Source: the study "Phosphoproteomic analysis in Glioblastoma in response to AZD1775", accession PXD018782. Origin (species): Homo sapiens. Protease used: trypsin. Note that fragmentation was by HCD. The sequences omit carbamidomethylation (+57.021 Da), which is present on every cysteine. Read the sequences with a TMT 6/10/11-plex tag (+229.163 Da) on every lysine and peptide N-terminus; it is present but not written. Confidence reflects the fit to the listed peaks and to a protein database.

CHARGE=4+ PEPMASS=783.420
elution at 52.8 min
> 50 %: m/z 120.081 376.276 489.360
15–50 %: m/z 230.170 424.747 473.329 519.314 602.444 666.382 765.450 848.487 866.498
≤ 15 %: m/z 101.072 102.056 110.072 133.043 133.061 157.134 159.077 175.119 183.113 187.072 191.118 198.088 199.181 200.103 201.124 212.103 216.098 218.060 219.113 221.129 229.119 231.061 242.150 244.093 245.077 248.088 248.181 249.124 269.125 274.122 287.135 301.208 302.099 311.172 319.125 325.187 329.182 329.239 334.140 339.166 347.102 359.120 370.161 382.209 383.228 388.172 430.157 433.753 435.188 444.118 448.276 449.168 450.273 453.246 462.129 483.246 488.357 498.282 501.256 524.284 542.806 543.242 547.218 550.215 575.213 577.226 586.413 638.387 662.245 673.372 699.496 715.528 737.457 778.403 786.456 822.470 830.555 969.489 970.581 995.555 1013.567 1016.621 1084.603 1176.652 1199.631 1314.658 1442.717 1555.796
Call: AFAFVTFADDQIAQSLCGEDLIIK (prob. 99%)
PTMs: only the fixed ones
Molecular formula: C137[13C]8H226N30[15N]2O42S
Theoretical neutral mass: 3129.6462 Da
Intensity explained: 76%
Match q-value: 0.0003
From protein: TAR DNA-binding protein 43 (TARDBP, Q13148)
Position in protein: 228-251
Protein's organism: Homo sapiens
Observed mass: 3129.651 Da
Order taken from the database: A13-L16, G18-E19
Ions assigned: 101.072 imm(Q); 102.056 imm(E); 120.081 imm(F); 133.043 imm(C(cam)); 159.077 internal AD-CO; 183.113 internal VT-H2O; 187.072 internal AD; 191.118 internal FA-CO; 198.088 internal QS-H2O; 200.103 internal AQ; 201.124 internal VT; 216.098 internal QS; 218.060 internal CG; 219.113 internal FA; 221.129 internal TF-CO; 229.119 internal DL; 230.170 intact tag; 231.061 internal DD; 242.150 internal QI; 244.093 internal DQ; 245.077 internal ED; 249.124 internal TF; 269.125 internal AQS-H2O; 274.122 internal LC; 287.135 internal AQS; 301.208 b1; 302.099 internal ADD; 311.172 internal QSL-H2O; 329.182 internal QSL; 334.140 internal FAD; 347.102 internal CGE; 359.120 internal DDQ; 376.276 y1; 430.157 internal ADDQ; 435.188 internal TFAD; 448.276 b2; 449.168 internal FADD; 462.129 internal CGED; 489.360 y2; 519.314 b3; 602.444 y3; 638.387 a4; 666.382 b4; 715.528 y4; 737.457 a5; 765.450 b5; 830.555 y5; 848.487 b6-H2O; 866.498 b6; 995.555 b7-H2O; 1013.567 b7; 1016.621 y7; 1084.603 b8; 1176.652 y8; 1199.631 b9; 1314.658 b10; 1442.717 b11; 1555.796 b12